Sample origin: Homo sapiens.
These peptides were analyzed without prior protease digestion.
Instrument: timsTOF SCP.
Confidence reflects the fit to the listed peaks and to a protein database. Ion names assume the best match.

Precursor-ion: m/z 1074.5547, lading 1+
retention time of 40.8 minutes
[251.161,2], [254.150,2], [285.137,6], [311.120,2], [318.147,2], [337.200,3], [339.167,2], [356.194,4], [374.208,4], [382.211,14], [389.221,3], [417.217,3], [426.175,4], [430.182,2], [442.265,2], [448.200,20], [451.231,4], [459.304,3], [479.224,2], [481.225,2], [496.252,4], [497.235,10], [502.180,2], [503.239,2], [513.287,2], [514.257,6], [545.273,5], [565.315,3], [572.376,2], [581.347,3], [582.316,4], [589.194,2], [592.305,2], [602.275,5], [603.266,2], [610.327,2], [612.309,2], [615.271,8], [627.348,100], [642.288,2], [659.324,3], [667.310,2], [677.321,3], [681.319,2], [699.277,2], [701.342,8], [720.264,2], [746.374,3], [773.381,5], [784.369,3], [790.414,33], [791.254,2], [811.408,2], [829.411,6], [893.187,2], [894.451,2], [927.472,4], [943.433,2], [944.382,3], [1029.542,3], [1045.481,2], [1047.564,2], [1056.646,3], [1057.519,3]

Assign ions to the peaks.
- y3, 374.21
- y6, 627.35
- y7, 790.41
- y8, 927.47
- b2, 285.14
- b3, 448.20
- b5, 602.28
- b6, 701.34
- b7, 829.41
- b8, 943.43
- y3-18, 356.19
- y6-17, 610.33
- y7-17, 773.38
- parent-17, 1057.52
- internal PGV, 254.15
- internal YPG, 318.15
- internal PGVQ, 382.21
- internal YPGV, 417.22
- internal PGVQN, 496.25

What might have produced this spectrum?
  FHYPGVQNL 0.99

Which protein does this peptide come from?
WD repeat-containing protein 47 (WDR47, O94967), residues 348 to 356.

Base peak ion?
The peak at m/z 627.348 is the ion y6, which here means the last 6 residues (PGVQNL), charge 1+.

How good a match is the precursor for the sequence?
Compared with the calculated m/z (1074.5367), the error amounts to +16.7 ppm.

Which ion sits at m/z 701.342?
The annotation at m/z 701.342 is b6, which stands for the first 6 residues (FHYPGV), charge 1+.